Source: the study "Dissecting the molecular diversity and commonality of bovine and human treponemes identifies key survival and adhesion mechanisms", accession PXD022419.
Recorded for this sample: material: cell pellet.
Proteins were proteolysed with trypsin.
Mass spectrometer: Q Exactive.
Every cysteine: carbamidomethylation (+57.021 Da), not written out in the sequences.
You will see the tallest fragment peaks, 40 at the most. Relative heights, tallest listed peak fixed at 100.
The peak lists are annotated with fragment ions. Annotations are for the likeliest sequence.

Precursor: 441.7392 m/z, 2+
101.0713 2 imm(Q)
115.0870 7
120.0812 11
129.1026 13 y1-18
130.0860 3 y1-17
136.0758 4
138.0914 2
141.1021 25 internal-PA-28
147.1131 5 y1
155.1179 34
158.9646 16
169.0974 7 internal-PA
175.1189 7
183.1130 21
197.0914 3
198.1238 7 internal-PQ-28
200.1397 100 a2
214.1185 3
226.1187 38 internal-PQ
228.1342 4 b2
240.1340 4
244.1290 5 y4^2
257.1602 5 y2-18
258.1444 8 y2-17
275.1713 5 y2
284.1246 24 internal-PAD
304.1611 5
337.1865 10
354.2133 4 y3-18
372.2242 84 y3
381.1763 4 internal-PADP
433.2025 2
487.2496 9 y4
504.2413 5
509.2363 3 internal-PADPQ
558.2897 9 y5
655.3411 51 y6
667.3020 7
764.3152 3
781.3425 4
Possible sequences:
- NIPADPQK	very high
Modified residues: none
Formula: C38H63N11O13
Mass error: +3.6 ppm
Explained intensity: 74%
Bond coverage: 6 of 7
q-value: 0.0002
Order taken from the database: N1-I2
Probably mixed in: VNYAEER, charge 2, m/z 440.71; its peaks: 175.1189 y1, 214.1185 b2, 304.1611 y2, 433.2025 y3, 504.2413 y4, 667.3020 y5, 781.3425 y6